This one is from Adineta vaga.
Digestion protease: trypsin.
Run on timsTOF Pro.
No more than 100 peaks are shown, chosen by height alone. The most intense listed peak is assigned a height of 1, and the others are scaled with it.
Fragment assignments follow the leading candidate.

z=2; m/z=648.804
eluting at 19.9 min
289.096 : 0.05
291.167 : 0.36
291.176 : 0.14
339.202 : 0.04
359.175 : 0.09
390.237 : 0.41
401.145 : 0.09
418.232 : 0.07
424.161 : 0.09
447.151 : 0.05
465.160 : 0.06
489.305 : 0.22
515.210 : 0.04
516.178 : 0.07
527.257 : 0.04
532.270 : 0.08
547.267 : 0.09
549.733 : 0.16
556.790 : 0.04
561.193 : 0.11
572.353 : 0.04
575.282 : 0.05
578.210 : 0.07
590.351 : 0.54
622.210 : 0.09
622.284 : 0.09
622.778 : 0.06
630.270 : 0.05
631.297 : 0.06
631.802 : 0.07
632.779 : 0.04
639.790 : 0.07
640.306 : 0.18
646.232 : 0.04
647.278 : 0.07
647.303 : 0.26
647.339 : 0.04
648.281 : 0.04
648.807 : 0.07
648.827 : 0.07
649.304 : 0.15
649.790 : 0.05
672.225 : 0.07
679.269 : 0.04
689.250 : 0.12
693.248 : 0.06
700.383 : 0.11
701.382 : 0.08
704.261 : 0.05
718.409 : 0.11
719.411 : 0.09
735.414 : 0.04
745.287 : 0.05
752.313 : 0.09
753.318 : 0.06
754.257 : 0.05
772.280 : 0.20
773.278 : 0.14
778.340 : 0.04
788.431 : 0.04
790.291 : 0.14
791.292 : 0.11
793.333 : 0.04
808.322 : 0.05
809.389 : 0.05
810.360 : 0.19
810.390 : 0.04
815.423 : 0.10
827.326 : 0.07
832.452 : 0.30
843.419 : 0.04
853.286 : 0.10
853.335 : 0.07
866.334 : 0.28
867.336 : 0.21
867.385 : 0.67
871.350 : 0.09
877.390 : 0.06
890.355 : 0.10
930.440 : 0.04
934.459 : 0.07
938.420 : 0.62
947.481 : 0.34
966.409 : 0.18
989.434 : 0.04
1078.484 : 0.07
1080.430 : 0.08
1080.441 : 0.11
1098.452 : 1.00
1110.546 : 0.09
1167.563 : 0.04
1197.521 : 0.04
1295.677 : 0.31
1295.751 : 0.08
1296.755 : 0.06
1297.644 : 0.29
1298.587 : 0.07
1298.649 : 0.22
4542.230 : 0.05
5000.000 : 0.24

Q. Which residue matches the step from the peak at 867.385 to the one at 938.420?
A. It works out to 71.035, which fits alanine (A) (residue mass 71.037).

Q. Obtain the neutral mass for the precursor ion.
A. Taking the proton mass 1.00728 off the m/z and then multiplying by 2 gives 1295.593 Da.

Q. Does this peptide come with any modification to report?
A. Yes, record carbamidomethylation on C3.

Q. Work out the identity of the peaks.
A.
418.232 → y4
532.270 → y5 +N
810.360 → y7 +YD
867.385 → y8 +G
938.420 → y9 +A
1098.452 → y10 +C(cam)
549.733 → y10^2+
1197.521 → y11 +V
359.175 → b3 +VVC(cam)
630.270 → y6-NH3
793.333 → y7-NH3
1080.441 → y10-H2O
639.790 → precursor-H2O^2+
289.096 → int. C(cam)AG

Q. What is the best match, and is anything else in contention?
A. VVC(cam)AGYDNGDVK, near certain, 99%

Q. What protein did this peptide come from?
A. Dynein axonemal assembly factor 10 (EDS130_LOCUS2570, A0A813PZP4, Adineta ricciae), residues 180 to 191 (other genes whose proteins hold it: 5).

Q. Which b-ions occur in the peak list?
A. b3.

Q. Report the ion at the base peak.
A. The peak at m/z 1098.452 comes from y10, that is, the last 10 residues (CAGYDNGDVK), charge 1+.

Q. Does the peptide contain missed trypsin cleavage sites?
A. It has none.